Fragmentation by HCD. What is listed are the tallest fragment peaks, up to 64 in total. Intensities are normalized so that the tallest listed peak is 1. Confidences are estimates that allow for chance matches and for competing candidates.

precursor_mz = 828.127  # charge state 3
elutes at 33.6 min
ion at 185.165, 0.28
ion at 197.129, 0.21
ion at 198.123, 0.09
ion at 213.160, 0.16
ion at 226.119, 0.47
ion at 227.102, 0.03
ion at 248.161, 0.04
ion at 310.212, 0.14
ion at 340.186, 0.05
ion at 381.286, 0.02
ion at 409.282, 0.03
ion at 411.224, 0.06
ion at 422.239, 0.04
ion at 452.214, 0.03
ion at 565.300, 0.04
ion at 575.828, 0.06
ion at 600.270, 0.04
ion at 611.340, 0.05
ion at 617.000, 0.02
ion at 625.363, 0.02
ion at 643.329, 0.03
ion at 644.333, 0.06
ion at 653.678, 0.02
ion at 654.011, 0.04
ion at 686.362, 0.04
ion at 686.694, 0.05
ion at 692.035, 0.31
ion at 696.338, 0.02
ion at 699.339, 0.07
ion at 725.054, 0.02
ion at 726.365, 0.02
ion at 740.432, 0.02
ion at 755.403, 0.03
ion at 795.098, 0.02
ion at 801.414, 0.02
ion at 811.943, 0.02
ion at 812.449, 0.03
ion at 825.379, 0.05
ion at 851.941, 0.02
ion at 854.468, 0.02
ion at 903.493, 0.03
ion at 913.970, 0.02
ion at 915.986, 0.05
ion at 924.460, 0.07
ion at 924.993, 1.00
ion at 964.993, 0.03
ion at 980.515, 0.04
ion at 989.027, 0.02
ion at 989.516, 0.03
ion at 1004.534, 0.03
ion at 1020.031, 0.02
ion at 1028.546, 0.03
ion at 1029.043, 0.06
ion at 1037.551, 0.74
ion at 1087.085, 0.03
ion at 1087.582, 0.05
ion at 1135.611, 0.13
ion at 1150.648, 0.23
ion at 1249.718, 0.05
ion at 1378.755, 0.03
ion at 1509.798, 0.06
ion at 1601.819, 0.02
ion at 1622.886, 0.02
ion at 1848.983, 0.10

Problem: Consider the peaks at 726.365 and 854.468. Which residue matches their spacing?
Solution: Peak-to-peak difference 128.103; matches lysine (K), residue mass 128.095.

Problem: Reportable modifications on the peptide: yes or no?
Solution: None to report.

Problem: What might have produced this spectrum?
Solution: VLPVPQPEIMEVPKAKDTVYTK
Assignment confidence: very high, 99%
Also possible: -

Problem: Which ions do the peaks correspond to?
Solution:
924.99  y(16)^2+
1037.55  y(18)^2+
226.12  int PQ
185.17  a(2)
1150.65  y(10)
197.13  int PV
213.16  b(2)
310.21  b(3)
1135.61  y(20)^2+
1848.98  y(16)
198.12  int PQ-CO
699.34  int PEIMEV
411.22  y(3)
1509.80  y(13)
575.83  y(10)^2+
1029.04  y(18)-NH3^2+
611.34  y(5)
915.99  y(16)-H2O^2+
1249.72  y(11)
340.19  int PEI
1087.58  b(10)-NH3
600.27  int PEIME
248.16  y(2)
565.30  int PQPEI
980.52  y(17)-NH3^2+
422.24  int PVPQ
452.21  int PQPE
1378.76  y(12)
1087.09  y(19)^2+
1028.55  y(18)-H2O^2+
227.10  int PE
409.28  b(4)
812.45  y(14)^2+ M+1
755.40  y(13)^2+
811.94  y(14)^2+
625.36  y(11)^2+
1622.89  y(14)
726.37  y(6)
381.29  a(4)
854.47  y(7)
696.34  int PQPEIM
725.05  y(19)^3+
989.03  y(17)^2+